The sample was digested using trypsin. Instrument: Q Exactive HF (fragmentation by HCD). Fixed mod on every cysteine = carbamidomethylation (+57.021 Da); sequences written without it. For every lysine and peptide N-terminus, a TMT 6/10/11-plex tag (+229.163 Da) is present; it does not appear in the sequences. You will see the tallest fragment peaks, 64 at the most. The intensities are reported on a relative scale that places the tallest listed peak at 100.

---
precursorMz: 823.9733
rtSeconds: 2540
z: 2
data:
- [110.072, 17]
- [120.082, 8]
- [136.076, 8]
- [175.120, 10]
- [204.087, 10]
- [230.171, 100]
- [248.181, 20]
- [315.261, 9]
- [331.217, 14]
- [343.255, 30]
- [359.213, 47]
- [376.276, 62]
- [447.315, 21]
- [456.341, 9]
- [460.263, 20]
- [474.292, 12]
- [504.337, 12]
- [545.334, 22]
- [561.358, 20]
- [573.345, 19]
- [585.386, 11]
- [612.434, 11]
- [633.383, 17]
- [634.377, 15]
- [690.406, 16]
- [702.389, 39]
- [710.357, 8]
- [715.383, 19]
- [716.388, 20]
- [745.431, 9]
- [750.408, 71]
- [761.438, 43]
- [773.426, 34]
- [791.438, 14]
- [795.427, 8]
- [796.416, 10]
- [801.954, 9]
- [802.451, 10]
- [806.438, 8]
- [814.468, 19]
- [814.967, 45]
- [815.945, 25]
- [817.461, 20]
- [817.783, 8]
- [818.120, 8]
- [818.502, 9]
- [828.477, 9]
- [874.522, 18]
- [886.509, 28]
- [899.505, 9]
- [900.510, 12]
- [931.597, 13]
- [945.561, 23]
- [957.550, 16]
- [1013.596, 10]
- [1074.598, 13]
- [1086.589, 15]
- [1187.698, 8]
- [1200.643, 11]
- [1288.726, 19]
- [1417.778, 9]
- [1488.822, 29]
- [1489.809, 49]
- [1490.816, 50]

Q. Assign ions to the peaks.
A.
mz,ion
230.171,whole tag
331.217,a1
359.213,b1
376.276,y1
447.315,y2
460.263,b2
561.358,y3
573.345,b3
690.406,y4
702.389,b4
745.431,a5
761.438,y5
773.426,b5
814.967,precursor-H2O^2+
874.522,y6
886.509,b6
945.561,y7
957.550,b7
1074.598,y8
1086.589,b8
1187.698,y9
1200.643,b9
1288.726,y10

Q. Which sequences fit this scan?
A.
1. ETLEAIAENAK, confident, 99%

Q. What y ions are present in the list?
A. y1, y2, y3, y4, y5, y6, y7, y8, y9 and y10.

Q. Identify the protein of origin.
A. CCA tRNA nucleotidyltransferase 1, mitochondrial (Trnt1, Q4VBH2), residues 218 to 228; the same sequence is also encoded elsewhere (other genes: 1).